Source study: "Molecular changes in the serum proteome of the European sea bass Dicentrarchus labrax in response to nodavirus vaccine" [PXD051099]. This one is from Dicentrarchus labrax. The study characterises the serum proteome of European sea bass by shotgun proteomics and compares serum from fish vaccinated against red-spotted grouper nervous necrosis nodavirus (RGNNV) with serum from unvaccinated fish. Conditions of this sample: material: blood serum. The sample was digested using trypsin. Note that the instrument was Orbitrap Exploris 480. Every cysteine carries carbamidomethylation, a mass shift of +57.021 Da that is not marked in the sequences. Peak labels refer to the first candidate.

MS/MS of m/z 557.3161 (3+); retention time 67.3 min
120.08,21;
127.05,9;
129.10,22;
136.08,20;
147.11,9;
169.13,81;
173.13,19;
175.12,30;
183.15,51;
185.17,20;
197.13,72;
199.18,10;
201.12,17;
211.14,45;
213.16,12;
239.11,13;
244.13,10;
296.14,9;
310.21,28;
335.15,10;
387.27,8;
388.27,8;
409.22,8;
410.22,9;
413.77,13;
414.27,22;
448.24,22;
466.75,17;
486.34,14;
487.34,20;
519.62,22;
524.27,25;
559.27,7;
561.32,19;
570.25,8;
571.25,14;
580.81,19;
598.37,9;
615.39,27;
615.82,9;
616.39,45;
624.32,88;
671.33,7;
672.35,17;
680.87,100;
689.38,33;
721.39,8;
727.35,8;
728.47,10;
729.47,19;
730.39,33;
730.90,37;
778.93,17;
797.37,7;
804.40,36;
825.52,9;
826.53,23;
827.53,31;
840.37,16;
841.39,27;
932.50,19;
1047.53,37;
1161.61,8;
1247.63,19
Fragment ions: nothing assigned
Hits: not identified
Measured neutral mass: 1668.926 Da